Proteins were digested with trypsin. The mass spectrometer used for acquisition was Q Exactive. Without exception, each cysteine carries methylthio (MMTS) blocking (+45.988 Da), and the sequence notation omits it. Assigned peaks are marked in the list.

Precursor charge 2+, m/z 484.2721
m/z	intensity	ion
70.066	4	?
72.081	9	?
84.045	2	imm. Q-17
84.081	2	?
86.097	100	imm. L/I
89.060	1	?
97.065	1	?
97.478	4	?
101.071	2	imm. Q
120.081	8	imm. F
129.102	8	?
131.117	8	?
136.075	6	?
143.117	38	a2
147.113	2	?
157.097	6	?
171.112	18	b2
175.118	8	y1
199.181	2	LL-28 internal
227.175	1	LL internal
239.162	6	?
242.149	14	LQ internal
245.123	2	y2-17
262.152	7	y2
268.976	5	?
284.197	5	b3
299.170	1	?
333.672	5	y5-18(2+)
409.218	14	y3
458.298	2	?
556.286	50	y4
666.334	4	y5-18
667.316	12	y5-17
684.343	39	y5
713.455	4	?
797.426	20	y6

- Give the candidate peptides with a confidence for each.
  GLLQFFSR (confidence 0.99)